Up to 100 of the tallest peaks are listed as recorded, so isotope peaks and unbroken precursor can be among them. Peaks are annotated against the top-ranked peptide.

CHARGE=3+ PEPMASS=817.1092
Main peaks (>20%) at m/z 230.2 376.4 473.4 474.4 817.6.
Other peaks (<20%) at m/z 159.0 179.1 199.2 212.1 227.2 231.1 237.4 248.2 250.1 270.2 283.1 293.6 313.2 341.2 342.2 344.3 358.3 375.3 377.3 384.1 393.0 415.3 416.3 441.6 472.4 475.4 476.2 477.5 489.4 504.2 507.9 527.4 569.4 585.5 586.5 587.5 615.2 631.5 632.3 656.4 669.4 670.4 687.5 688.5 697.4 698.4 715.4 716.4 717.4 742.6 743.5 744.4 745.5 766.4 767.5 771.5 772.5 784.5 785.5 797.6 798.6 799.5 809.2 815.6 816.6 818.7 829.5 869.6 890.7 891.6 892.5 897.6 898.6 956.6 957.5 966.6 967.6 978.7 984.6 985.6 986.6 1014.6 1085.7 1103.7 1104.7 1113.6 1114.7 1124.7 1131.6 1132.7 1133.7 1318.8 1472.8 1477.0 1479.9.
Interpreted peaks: 376.4 = y1, 473.4 = y2, 586.5 = y3, 687.5 = y4, 978.7 = y6, 1318.8 = y9, 358.3 = b1, 415.3 = b2, 697.4 = b5, 784.5 = b6, 897.6 = b7, 984.6 = b8, 1131.6 = b9, 797.6 = y5-H2O, 798.6 = y5-NH3, 966.6 = b8-H2O, 1113.6 = b9-H2O, 377.3 = y1 iso1, 416.3 = b2 iso1, 474.4 = y2 iso1, 587.5 = y3 iso1, 688.5 = y4 iso1, 785.5 = b6 iso1, 799.5 = y5-NH3 iso1, 898.6 = b7 iso1, 985.6 = b8 iso1, 1114.7 = b9-H2O iso1
ID: [TMT6plex]-QGPGQSLSFPENYQTLPK[TMT6plex] [high]
Modifications: a TMT 6/10/11-plex tag on the N-terminus and a TMT 6/10/11-plex tag on K18; Molecular formula: C105[13C]8H175N25[15N]2O33; Theoretical neutral mass: 2448.3055 Da; Precursor error: +0.1 ppm; Protein: Pleckstrin homology domain-containing family A member 7 (PLEKHA7, Q6IQ23); Position in protein: 458-475

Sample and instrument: Source species: Homo sapiens. The protease used was trypsin. The instrument in this experiment was Orbitrap Fusion; ions were fragmented by HCD. Expect fragment mass errors of up to 0.5 m/z.